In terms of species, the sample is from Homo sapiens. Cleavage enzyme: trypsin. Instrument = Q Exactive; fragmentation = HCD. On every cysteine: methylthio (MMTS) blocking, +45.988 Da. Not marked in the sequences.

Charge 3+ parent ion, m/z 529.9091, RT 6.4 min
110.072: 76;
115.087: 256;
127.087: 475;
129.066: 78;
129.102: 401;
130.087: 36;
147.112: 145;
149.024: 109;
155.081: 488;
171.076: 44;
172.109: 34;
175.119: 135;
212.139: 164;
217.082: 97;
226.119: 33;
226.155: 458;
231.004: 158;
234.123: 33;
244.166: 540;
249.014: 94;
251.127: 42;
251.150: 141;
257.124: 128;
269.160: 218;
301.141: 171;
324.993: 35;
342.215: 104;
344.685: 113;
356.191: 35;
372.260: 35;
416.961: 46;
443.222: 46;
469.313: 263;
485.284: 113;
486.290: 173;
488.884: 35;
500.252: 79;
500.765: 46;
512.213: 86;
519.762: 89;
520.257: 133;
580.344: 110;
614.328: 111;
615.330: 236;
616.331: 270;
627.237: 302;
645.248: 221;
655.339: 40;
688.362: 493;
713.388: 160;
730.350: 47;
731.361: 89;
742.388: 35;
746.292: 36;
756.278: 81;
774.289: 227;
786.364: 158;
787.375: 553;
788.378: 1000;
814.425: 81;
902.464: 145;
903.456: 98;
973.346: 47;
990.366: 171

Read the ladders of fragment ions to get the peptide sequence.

For precursor m/z 529.9091 and charge 3+: neutral mass 1586.705 Da.

Start at 19.018 (water plus a proton) and follow the y series from the C-terminus:
y1 147.112: +128.094 = K
y2 244.166: +97.054 = P
y3 372.260: +128.094 = K
y4 469.313: +97.053 = P
y6 713.388: +244.075 = a gap that may be D + E, or M(+15.99) + P (this step gives no order)
y7 814.425: +101.037 = T
How far from the last y ion to MH+? 773.29 = an open gap

From the N-terminus, the b series, with one proton (1.007) as its origin:
b? 645.248: +644.241 = an open gap
b? 774.289: +129.041 = E
b? 990.366: +216.077 = a gap that may be D + T, or E + S (this step gives no order)

Given the precursor mass, the b ion at 990.366 and the y ion at 713.388 break bonds that are 115.03 apart: D
Given the precursor mass, the b ion at 990.366 and the y ion at 469.313 break bonds that are 129.04 apart: E

What the steps support is [644.241]ETDEPKPK; they leave the rest open.

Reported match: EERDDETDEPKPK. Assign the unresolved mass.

644.241: EERDD, 644.240 by calculation
Whole peptide: calculated 1586.706 Da, measured 1586.705.

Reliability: very high
Assigned peaks: 129.102 y1-H2O, 130.087 y1-NH3, 147.112 y1, 226.155 y2-H2O, 244.166 y2, 372.260 y3, 469.313 y4, 512.213 b4-H2O, 580.344 y5-H2O, 627.237 b5-H2O, 645.248 b5, 713.388 y6, 746.292 a6, 756.278 b6-H2O, 774.289 b6, 814.425 y7, 973.346 b8-NH3, 990.366 b8